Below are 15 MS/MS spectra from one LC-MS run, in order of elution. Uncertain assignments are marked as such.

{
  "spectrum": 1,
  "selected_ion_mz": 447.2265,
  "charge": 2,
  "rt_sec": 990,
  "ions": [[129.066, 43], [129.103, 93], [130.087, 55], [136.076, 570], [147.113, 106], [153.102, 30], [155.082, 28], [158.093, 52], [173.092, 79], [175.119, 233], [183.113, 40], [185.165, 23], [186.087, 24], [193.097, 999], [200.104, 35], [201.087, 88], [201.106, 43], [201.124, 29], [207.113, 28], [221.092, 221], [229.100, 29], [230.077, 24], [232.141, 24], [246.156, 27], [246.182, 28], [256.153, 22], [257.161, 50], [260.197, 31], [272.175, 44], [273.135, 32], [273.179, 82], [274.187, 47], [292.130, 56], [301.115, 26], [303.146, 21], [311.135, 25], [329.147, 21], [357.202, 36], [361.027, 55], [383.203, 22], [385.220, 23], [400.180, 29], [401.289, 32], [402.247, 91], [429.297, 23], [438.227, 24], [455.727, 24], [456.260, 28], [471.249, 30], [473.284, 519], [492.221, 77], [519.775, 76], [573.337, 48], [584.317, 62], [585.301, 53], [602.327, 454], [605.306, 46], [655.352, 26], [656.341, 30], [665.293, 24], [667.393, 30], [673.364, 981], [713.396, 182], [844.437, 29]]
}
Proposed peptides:
1) GYAEAQVR 99%
Modifications: none
Error: -2.0 ppm
Backbone bonds with an ion: 6 of 7
Marked peaks: 136.08 -> Y immonium | 158.09 -> y(1)-NH3 | 173.09 -> internal AE-CO | 175.12 -> y(1) | 193.10 -> a(2) | 200.10 -> internal AQ | 201.09 -> internal AE | 221.09 -> b(2) | 257.16 -> y(2)-NH3 | 274.19 -> y(2) | 292.13 -> b(3) | 311.14 -> internal EAQ-H2O | 329.15 -> internal EAQ | 385.22 -> y(3)-NH3 | 400.18 -> internal AEAQ | 402.25 -> y(3) | 438.23 -> p-H2O^2 | 456.26 -> y(4)-NH3 | 473.28 -> y(4) | 584.32 -> y(5)-H2O | 585.30 -> y(5)-NH3 | 602.33 -> y(5) | 655.35 -> y(6)-H2O | 656.34 -> y(6)-NH3 | 673.36 -> y(6)
Probably mixed in: AGGDPPMPERPSK [z=3] - 129.07 -> b(2) | 147.11 -> y(1) | 186.09 -> b(3) | 301.12 -> b(4) | 713.40 -> y(6) | 844.44 -> y(7)

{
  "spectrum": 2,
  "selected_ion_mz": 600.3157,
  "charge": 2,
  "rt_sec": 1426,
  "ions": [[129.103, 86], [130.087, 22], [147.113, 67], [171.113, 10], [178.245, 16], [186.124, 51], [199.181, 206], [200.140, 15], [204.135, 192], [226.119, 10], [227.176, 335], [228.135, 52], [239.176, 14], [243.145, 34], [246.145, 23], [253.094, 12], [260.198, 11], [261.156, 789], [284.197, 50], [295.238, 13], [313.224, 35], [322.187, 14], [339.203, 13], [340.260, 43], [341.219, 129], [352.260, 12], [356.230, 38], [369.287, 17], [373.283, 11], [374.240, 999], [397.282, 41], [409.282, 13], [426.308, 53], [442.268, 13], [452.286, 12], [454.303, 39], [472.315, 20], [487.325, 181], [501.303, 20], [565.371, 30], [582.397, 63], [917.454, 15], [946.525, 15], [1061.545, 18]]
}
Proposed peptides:
1) EAAGQELPVASK 60%
Marked peaks: 129.10 -> y(1)-H2O | 130.09 -> y(1)-NH3 | 147.11 -> y(1) | 501.30 -> y(5)

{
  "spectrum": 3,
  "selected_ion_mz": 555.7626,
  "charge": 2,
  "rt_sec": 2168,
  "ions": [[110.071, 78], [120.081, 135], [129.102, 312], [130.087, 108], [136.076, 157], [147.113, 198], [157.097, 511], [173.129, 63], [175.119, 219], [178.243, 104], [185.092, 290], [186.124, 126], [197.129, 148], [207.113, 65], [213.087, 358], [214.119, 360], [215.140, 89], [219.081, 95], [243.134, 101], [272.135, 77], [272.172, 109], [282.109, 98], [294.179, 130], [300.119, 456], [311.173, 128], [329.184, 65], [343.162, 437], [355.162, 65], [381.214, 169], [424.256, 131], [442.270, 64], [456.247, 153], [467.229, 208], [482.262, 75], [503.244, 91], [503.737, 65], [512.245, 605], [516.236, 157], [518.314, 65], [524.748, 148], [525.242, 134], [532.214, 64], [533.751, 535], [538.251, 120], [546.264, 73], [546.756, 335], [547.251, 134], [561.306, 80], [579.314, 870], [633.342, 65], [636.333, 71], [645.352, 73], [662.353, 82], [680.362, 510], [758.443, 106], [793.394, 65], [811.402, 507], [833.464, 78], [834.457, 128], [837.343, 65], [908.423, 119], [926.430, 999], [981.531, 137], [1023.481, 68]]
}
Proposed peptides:
1) SPDMTPTSFK 99%
Modifications: none
Error: +3.9 ppm
Backbone bonds with an ion: 9 of 9
Marked peaks: 120.08 -> F immonium | 129.10 -> y(1)-H2O | 130.09 -> y(1)-NH3 | 147.11 -> y(1) | 157.10 -> a(2) | 185.09 -> b(2) | 213.09 -> internal PD | 282.11 -> b(3)-H2O | 294.18 -> y(2) | 300.12 -> b(3) | 381.21 -> y(3) | 482.26 -> y(4) | 503.24 -> y(9)-H2O^2 | 512.25 -> y(9)^2 | 546.76 -> p-H2O^2 | 547.25 -> p-NH3^2 | 561.31 -> y(5)-H2O | 579.31 -> y(5) | 662.35 -> y(6)-H2O | 680.36 -> y(6) | 793.39 -> y(7)-H2O | 811.40 -> y(7) | 908.42 -> y(8)-H2O | 926.43 -> y(8) | 1023.48 -> y(9)

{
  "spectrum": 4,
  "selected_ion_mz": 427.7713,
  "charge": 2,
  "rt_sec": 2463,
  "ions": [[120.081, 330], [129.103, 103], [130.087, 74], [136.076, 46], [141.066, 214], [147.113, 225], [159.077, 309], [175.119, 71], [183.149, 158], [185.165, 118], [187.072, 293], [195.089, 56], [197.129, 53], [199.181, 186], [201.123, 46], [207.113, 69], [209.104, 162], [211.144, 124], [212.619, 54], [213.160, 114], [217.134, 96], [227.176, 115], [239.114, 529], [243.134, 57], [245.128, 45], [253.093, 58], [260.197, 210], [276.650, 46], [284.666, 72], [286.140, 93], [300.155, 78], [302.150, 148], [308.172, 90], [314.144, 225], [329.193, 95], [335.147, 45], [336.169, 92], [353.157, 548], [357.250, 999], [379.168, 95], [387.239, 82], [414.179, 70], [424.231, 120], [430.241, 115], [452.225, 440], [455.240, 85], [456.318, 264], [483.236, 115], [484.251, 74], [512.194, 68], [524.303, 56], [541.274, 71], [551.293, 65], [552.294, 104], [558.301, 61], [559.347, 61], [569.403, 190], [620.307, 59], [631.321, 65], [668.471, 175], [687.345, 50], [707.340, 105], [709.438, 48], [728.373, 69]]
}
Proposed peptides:
1) GEVLVPLK 99%
Modifications: none
Error: +0.9 ppm
Backbone bonds with an ion: 6 of 7
Marked peaks: 129.10 -> y(1)-H2O | 130.09 -> y(1)-NH3 | 147.11 -> y(1) | 159.08 -> a(2) | 187.07 -> b(2) | 260.20 -> y(2) | 286.14 -> b(3) | 357.25 -> y(3) | 456.32 -> y(4) | 569.40 -> y(5) | 668.47 -> y(6)

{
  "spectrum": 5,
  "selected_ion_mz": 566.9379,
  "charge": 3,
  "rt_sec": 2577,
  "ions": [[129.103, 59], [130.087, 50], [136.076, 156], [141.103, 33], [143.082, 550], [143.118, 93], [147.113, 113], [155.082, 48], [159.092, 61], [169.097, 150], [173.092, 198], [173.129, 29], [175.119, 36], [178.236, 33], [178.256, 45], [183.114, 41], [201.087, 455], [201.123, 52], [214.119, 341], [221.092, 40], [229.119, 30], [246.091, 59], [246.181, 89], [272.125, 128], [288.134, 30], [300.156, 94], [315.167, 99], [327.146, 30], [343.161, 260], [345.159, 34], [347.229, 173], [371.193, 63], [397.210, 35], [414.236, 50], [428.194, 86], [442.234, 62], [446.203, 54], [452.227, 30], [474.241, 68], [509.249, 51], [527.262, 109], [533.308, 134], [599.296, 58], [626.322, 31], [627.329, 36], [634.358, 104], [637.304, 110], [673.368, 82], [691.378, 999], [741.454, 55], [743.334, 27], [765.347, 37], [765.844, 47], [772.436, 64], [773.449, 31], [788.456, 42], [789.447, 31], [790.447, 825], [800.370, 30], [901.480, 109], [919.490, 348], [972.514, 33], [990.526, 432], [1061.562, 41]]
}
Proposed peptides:
1) SHINFVNSYYGNQR 85%
Modifications: none
Error: +0.5 ppm
Backbone bonds with an ion: 6 of 13
Marked peaks: 136.08 -> Y immonium | 175.12 -> y(1) | 300.16 -> b(5)^2 | 452.23 -> b(4) | 474.24 -> y(4) | 599.30 -> b(5) | 637.30 -> y(5) | 800.37 -> y(6)
Probably mixed in: AAAEVGTWTVK [z=2] - 143.08 -> b(2) | 147.11 -> y(1) | 214.12 -> b(3) | 246.18 -> y(2) | 343.16 -> b(4) | 347.23 -> y(3) | 533.31 -> y(4) | 634.36 -> y(5) | 691.38 -> y(6) | 790.45 -> y(7) | 919.49 -> y(8) | 990.53 -> y(9) | 1061.56 -> y(10)

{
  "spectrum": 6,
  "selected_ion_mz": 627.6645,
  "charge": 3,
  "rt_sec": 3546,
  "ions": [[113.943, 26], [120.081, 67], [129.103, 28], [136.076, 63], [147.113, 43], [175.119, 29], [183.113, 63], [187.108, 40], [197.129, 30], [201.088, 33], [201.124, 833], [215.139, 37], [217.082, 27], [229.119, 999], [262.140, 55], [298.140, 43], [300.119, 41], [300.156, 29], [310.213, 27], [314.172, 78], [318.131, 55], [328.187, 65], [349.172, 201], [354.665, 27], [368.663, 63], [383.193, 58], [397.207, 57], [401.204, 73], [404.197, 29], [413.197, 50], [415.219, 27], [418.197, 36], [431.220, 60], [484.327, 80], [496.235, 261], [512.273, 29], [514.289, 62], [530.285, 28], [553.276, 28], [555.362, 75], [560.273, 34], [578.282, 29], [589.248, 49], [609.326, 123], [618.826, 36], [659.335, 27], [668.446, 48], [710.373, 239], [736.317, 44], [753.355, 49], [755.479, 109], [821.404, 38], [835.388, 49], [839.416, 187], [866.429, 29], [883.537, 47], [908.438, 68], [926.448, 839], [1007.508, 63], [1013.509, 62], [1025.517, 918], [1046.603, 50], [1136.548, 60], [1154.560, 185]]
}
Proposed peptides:
1) GHQEHFVYQSLAPLVR 90%
Modifications: none
Error: +1.3 ppm
Backbone bonds with an ion: 9 of 15
Marked peaks: 120.08 -> F immonium | 136.08 -> Y immonium | 175.12 -> y(1) | 368.66 -> b(6)^2 | 418.20 -> b(7)^2 | 484.33 -> y(4) | 555.36 -> y(5) | 589.25 -> b(5) | 668.45 -> y(6) | 736.32 -> b(6) | 755.48 -> y(7) | 835.39 -> b(7) | 883.54 -> y(8) | 1046.60 -> y(9)
Probably mixed in: VEVSETLFSDK [z=2] - 147.11 -> y(1) | 229.12 -> b(2) | 262.14 -> y(2) | 328.19 -> b(3) | 349.17 -> y(3) | 415.22 -> b(4) | 609.33 -> y(5) | 710.37 -> y(6) | 839.42 -> y(7) | 926.45 -> y(8) | 1025.52 -> y(9) | 1154.56 -> y(10)

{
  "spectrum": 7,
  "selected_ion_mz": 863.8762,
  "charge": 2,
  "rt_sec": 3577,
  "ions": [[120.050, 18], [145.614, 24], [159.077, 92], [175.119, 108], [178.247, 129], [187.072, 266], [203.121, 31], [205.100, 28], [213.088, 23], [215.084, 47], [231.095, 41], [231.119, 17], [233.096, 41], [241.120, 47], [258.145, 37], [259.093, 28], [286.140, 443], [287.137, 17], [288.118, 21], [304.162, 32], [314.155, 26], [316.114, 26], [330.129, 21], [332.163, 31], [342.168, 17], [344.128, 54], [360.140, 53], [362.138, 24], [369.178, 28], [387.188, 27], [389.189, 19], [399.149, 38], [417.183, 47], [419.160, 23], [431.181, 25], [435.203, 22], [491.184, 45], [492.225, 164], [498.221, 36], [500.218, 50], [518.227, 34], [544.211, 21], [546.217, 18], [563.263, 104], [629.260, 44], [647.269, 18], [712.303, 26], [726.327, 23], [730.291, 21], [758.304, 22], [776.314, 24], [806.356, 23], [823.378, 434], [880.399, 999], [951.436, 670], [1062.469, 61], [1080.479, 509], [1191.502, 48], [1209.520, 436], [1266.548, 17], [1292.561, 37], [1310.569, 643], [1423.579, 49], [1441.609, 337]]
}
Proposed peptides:
1) DAVMTEEAGPYAGMER 99%
Modifications: none
Error: +2.3 ppm
Backbone bonds with an ion: 15 of 15
Marked peaks: 159.08 -> a(2) | 175.12 -> y(1) | 187.07 -> b(2) | 205.10 -> internal MT-CO | 215.08 -> internal MT-H2O | 233.10 -> internal MT | 258.15 -> a(3) | 259.09 -> internal EE | 286.14 -> b(3) | 287.14 -> y(2)-NH3 | 304.16 -> y(2) | 314.16 -> internal VMT-H2O | 330.13 -> internal EEA | 332.16 -> internal VMT | 344.13 -> internal MTE-H2O | 360.14 -> internal TEE | 362.14 -> internal MTE | 417.18 -> b(4) | 431.18 -> internal TEEA | 435.20 -> y(3) | 491.18 -> internal MTEE | 492.23 -> y(4) | 500.22 -> b(5)-H2O | 518.23 -> b(5) | 563.26 -> y(5) | 629.26 -> b(6)-H2O | 647.27 -> b(6) | 712.30 -> y(13)-H2O^2 | 726.33 -> y(6) | 758.30 -> b(7)-H2O | 776.31 -> b(7) | 806.36 -> y(15)^2 | 823.38 -> y(7) | 880.40 -> y(8) | 951.44 -> y(9) | 1062.47 -> y(10)-H2O | 1080.48 -> y(10) | 1191.50 -> y(11)-H2O | 1209.52 -> y(11) | 1310.57 -> y(12) | 1423.58 -> b(14) | 1441.61 -> y(13)

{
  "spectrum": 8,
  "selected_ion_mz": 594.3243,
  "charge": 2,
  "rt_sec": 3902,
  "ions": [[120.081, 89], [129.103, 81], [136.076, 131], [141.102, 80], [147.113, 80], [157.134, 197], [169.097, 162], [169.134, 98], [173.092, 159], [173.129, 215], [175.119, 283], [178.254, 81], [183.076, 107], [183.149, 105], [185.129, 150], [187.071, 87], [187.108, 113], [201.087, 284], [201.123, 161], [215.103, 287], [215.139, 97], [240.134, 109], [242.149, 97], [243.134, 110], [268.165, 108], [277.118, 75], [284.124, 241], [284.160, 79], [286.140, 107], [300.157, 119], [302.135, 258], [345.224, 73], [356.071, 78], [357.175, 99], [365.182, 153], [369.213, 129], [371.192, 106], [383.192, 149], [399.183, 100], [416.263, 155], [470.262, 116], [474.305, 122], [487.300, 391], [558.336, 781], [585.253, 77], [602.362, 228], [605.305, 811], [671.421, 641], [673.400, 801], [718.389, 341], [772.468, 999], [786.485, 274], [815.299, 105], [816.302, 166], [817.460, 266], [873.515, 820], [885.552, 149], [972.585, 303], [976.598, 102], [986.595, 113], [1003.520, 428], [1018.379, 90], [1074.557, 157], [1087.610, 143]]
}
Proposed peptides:
1) LAGEVIPGFER 99%
Modifications: none
Error: -0.5 ppm
Backbone bonds with an ion: 7 of 10
Marked peaks: 120.08 -> F immonium | 157.13 -> a(2) | 175.12 -> y(1) | 185.13 -> b(2) | 242.15 -> b(3) | 268.17 -> internal IPG | 286.14 -> internal GEV | 357.18 -> internal AGEV | 371.19 -> b(4) | 470.26 -> b(5) | 605.31 -> y(5) | 718.39 -> y(6) | 817.46 -> y(7) | 1003.52 -> y(9) | 1074.56 -> y(10)
Probably mixed in: VDSLTLAAAVAR [z=2] - 215.10 -> b(2) | 302.14 -> b(3) | 345.22 -> y(3) | 416.26 -> y(4) | 487.30 -> y(5) | 558.34 -> y(6) | 671.42 -> y(7) | 772.47 -> y(8) | 885.55 -> y(9) | 972.59 -> y(10) | 1087.61 -> y(11)

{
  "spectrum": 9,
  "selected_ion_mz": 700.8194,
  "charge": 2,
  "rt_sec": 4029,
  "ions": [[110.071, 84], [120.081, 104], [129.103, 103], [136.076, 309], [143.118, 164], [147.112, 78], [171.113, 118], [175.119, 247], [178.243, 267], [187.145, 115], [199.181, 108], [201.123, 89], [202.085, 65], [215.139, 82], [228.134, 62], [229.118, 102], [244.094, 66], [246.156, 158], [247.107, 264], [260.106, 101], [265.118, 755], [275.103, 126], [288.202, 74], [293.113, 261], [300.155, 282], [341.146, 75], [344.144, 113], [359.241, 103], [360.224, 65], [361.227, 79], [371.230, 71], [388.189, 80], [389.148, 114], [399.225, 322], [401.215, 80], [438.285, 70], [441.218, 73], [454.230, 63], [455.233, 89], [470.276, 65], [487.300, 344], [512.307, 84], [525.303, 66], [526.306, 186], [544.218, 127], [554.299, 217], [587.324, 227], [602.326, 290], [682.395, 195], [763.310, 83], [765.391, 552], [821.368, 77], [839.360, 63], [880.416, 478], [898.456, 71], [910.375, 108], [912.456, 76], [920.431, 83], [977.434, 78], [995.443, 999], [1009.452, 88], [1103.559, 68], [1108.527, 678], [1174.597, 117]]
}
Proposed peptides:
1) EYLDDYDQLAR 99%
Modifications: none
Error: -0.9 ppm
Backbone bonds with an ion: 9 of 10
Marked peaks: 136.08 -> Y immonium | 175.12 -> y(1) | 201.12 -> internal LD-CO | 229.12 -> internal LD | 244.09 -> internal DQ | 246.16 -> y(2) | 265.12 -> a(2) | 275.10 -> b(2)-H2O | 293.11 -> b(2) | 344.14 -> internal LDD | 359.24 -> y(3) | 388.19 -> b(3)-H2O | 470.28 -> y(4)-NH3 | 487.30 -> y(4) | 602.33 -> y(5) | 765.39 -> y(6) | 880.42 -> y(7) | 977.43 -> y(8)-H2O | 995.44 -> y(8) | 1108.53 -> y(9)

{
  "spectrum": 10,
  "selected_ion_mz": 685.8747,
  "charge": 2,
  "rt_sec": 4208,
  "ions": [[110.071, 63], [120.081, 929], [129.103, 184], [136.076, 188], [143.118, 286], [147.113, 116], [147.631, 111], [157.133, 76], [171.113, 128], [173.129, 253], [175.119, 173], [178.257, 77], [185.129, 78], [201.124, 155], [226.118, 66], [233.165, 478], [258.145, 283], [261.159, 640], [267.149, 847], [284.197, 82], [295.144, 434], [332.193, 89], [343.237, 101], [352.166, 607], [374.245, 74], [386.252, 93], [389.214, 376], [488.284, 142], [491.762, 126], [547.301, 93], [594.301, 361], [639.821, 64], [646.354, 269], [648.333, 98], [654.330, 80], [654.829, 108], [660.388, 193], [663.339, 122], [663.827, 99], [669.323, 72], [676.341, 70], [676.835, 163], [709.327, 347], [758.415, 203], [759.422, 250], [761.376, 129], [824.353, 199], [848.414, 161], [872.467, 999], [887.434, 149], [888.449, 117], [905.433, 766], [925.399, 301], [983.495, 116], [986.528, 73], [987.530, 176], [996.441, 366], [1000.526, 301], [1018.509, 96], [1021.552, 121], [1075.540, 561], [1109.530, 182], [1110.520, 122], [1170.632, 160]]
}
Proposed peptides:
1) SIGIQPDIIVC[+57.0215]R 99%
Modifications: carbamidomethylation on C11
Error: -2.9 ppm
Backbone bonds with an ion: 7 of 11
Marked peaks: 173.13 -> a(2) | 175.12 -> y(1) | 201.12 -> b(2) | 258.15 -> b(3) | 491.76 -> y(8)-H2O^2 | 547.30 -> y(4) | 660.39 -> y(5) | 872.47 -> y(7) | 983.50 -> y(8)-NH3 | 1000.53 -> y(8) | 1170.63 -> y(10)
Probably mixed in: FFGLGSDGTVGANK [z=2] - 147.11 -> y(1) | 295.14 -> b(2) | 332.19 -> y(3) | 352.17 -> b(3) | 389.21 -> y(4) | 488.28 -> y(5) | 646.35 -> y(7) | 761.38 -> y(8) | 848.41 -> y(9) | 905.43 -> y(10) | 1075.54 -> y(12) | 1109.53 -> b(12)

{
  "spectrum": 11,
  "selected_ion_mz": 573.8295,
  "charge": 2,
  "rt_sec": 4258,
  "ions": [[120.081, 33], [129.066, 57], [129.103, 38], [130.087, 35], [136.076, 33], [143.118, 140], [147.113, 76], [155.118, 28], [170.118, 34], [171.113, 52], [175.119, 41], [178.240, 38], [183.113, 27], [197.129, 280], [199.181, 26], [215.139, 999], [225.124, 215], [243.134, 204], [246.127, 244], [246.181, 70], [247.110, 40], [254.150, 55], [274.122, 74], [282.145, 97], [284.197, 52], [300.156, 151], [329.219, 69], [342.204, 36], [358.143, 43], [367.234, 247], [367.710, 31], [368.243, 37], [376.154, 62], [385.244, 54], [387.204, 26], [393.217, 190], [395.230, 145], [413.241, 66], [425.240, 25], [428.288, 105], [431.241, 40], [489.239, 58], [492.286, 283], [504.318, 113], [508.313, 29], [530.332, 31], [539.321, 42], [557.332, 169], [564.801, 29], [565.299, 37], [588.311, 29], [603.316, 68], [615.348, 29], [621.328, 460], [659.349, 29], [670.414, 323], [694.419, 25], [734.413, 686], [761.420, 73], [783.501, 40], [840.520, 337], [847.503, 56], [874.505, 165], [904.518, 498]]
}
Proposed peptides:
1) EIGLLEVM[+15.9949]VK 90%
Modifications: oxidation on M8
Error: +6.8 ppm
Backbone bonds with an ion: 8 of 9
Marked peaks: 129.10 -> y(1)-H2O | 130.09 -> y(1)-NH3 | 143.12 -> internal IG-CO | 147.11 -> y(1) | 171.11 -> internal IG | 215.14 -> a(2) | 225.12 -> b(2)-H2O | 243.13 -> b(2) | 246.18 -> y(2) | 247.11 -> internal VM[+15.9949] | 282.15 -> b(3)-H2O | 284.20 -> internal IGL | 300.16 -> b(3) | 329.22 -> y(3)-CH4SO | 342.20 -> internal LEV | 358.14 -> internal EVM[+15.9949]-H2O | 367.71 -> y(6)^2 | 376.15 -> internal EVM[+15.9949] | 385.24 -> a(4) | 393.22 -> y(3) | 395.23 -> b(4)-H2O | 413.24 -> b(4) | 428.29 -> y(4)-CH4SO | 489.24 -> internal LEVM[+15.9949] | 492.29 -> y(4) | 508.31 -> b(5)-H2O | 557.33 -> y(5)-CH4SO | 603.32 -> y(5)-H2O | 621.33 -> y(5) | 670.41 -> y(6)-CH4SO | 734.41 -> y(6) | 783.50 -> y(7)-CH4SO | 840.52 -> y(8)-CH4SO | 847.50 -> y(7) | 904.52 -> y(8)

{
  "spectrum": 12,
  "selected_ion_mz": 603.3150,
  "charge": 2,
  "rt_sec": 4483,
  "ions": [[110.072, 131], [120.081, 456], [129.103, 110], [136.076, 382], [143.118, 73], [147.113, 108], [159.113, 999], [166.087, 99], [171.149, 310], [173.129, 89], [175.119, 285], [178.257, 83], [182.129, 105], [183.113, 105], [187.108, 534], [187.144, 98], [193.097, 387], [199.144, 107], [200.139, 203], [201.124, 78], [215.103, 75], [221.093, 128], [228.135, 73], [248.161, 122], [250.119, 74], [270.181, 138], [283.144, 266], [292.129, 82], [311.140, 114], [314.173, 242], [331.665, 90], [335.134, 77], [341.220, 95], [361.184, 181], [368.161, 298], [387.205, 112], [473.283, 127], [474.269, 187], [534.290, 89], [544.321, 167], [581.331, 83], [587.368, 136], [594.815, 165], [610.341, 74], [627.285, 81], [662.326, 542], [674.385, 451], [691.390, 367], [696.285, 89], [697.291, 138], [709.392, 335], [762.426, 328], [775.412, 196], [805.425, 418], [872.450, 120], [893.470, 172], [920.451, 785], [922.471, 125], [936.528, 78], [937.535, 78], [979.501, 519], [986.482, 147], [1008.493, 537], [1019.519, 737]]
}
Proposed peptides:
1) SVVDMSLLGER 99%
Modifications: none
Error: +2.7 ppm
Backbone bonds with an ion: 7 of 10
Marked peaks: 159.11 -> a(2) | 175.12 -> y(1) | 187.11 -> b(2) | 314.17 -> internal VVD | 361.18 -> y(3) | 474.27 -> y(4) | 674.39 -> y(6) | 805.43 -> y(7) | 920.45 -> y(8) | 1019.52 -> y(9)

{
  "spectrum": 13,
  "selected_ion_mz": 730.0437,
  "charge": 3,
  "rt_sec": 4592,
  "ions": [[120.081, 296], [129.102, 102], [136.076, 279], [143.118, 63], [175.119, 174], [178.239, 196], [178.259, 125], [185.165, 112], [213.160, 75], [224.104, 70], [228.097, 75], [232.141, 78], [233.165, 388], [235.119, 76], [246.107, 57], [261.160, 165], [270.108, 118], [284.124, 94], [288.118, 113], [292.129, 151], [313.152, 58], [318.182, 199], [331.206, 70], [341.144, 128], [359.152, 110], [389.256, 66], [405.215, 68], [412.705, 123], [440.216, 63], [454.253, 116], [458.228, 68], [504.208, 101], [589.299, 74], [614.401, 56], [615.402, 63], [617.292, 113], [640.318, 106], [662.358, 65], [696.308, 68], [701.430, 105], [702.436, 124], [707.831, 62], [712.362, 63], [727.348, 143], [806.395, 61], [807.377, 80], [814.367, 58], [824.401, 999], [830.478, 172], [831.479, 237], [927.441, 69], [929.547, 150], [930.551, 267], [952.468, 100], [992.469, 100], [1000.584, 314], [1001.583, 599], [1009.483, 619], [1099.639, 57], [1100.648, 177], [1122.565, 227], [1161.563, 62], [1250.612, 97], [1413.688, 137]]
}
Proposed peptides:
1) LFGVSSAIYQIGQPSGEAHAR 99%
Modifications: none
Error: +0.9 ppm
Backbone bonds with an ion: 12 of 20
Marked peaks: 120.08 -> F immonium | 136.08 -> Y immonium | 175.12 -> y(1) | 228.10 -> internal SSA-H2O | 233.17 -> a(2) | 246.11 -> internal SSA | 261.16 -> b(2) | 292.13 -> internal YQ | 313.15 -> internal QPS | 318.18 -> b(3) | 405.22 -> internal IYQ | 412.71 -> y(8)^2 | 454.25 -> y(4) | 640.32 -> y(6) | 662.36 -> b(7) | 727.35 -> y(7) | 806.40 -> y(8)-H2O | 807.38 -> y(8)-NH3 | 824.40 -> y(8) | 952.47 -> y(9) | 1009.48 -> y(10) | 1122.57 -> y(11) | 1413.69 -> y(13)
Probably mixed in: ESAAVAVESGLIVGR [z=2] - 232.14 -> y(2) | 288.12 -> b(3) | 458.23 -> b(5) | 614.40 -> y(6) | 701.43 -> y(7) | 830.48 -> y(8) | 929.55 -> y(9) | 1000.58 -> y(10)

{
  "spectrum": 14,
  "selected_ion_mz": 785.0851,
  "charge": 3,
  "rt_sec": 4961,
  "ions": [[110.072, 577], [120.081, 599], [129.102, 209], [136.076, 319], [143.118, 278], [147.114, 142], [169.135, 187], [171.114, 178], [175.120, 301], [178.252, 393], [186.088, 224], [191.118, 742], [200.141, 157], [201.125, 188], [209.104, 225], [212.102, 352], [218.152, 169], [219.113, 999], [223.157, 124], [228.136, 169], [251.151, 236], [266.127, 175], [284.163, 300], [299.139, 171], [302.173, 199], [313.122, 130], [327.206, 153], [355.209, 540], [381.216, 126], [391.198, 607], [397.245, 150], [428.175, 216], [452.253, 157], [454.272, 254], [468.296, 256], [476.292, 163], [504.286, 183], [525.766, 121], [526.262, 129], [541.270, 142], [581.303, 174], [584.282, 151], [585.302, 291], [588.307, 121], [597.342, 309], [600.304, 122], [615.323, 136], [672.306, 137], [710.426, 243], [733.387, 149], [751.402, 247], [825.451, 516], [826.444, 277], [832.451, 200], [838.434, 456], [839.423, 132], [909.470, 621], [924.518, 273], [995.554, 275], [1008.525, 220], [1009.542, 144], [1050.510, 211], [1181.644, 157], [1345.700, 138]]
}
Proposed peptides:
1) VPWIHAQITNGGAVASGIEAAYK 90%
Modifications: none
Error: +4.6 ppm
Backbone bonds with an ion: 9 of 22
Marked peaks: 110.07 -> H immonium | 129.10 -> y(1)-H2O | 136.08 -> Y immonium | 147.11 -> y(1) | 169.14 -> a(2) | 186.09 -> internal GGA | 228.14 -> internal GAV | 355.21 -> a(3) | 381.22 -> y(3) | 452.25 -> y(4) | 581.30 -> y(5) | 588.31 -> y(13)-H2O^2 | 733.39 -> y(7)-H2O | 751.40 -> y(7) | 832.45 -> b(7) | 838.43 -> y(8) | 909.47 -> y(9) | 1345.70 -> b(13)
Probably mixed in: FALPNSEIMIHQPMGGTQGQAVDIEIHAK [z=4] - 218.15 -> y(2) | 219.11 -> b(2) | 468.30 -> y(4) | 597.34 -> y(5) | 710.43 -> y(6) | 825.45 -> y(7) | 924.52 -> y(8) | 995.55 -> y(9)

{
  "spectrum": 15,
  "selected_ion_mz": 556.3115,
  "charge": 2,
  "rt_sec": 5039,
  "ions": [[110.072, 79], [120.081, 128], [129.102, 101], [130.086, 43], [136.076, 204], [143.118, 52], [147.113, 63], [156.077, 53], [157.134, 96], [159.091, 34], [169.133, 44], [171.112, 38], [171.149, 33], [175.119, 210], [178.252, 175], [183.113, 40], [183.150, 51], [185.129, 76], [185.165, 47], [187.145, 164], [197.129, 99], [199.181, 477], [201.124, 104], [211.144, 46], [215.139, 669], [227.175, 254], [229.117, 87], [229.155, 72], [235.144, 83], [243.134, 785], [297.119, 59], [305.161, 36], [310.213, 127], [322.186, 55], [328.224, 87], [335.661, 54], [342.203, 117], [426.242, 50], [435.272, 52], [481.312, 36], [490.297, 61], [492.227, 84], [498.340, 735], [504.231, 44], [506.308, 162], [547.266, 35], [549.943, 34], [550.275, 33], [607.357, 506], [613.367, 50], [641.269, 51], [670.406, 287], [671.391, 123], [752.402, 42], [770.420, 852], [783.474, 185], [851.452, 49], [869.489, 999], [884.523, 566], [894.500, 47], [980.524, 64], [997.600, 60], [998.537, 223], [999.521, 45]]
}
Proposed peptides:
1) LEVYTALFR 99%
Modifications: none
Error: +1.0 ppm
Backbone bonds with an ion: 8 of 8
Marked peaks: 120.08 -> F immonium | 136.08 -> Y immonium | 157.13 -> internal AL-CO | 175.12 -> y(1) | 185.13 -> internal AL | 201.12 -> internal EV-CO | 215.14 -> a(2) | 229.12 -> internal EV | 243.13 -> b(2) | 305.16 -> y(2)-NH3 | 322.19 -> y(2) | 342.20 -> b(3) | 426.24 -> y(7)-H2O^2 | 435.27 -> y(3) | 506.31 -> y(4) | 607.36 -> y(5) | 770.42 -> y(6) | 869.49 -> y(7) | 980.52 -> y(8)-H2O | 998.54 -> y(8)
Probably mixed in: ILTLGDPLLR [z=2] - 227.18 -> b(2) | 328.22 -> b(3) | 498.34 -> y(4) | 613.37 -> y(5) | 783.47 -> y(7) | 884.52 -> y(8) | 997.60 -> y(9)

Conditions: Material from Moorella thermoacetica ATCC 39073 was analysed. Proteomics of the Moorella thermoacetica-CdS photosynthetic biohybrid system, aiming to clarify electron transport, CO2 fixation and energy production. Sample conditions: strain: ATCC 39073. The peptides come from proteins digested with trypsin. Peptides were fragmented with HCD and the spectra were recorded on Orbitrap Fusion Lumos.